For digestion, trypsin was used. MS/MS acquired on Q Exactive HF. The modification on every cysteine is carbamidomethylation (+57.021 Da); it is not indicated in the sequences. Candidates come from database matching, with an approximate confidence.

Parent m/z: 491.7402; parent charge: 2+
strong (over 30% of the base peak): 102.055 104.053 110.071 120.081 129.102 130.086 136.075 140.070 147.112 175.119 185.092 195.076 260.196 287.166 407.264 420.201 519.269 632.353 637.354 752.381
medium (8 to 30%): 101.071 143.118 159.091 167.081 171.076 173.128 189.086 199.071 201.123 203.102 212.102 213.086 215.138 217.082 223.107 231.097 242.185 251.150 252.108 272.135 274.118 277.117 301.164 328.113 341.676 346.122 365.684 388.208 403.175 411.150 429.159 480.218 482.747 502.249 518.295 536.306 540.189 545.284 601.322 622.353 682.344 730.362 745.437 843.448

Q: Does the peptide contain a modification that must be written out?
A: No, none to report.

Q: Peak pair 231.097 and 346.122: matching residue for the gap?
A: The residue mass of aspartate (D) is 115.027, which matches the gap of 115.025.

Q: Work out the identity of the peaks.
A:
147.112 y1
129.102 y1-H2O
130.086 y1-NH3
260.196 y2
120.081 Imm-F
102.055 a1
407.264 y3
752.381 y6
637.354 y5
213.086 b2-H2O
536.306 y4
203.102 a2
231.097 b2
328.113 b3-H2O
429.159 b4-H2O
518.295 y4-H2O
346.122 b3
242.185 y2-H2O

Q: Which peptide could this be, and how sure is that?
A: ETDTEFLK - 99%

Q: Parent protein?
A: Uncharacterized protein LOC116288480 isoform X1 (LOC116288480, A0A6P8H6L8, Actinia tenebrosa), residues 111 to 118.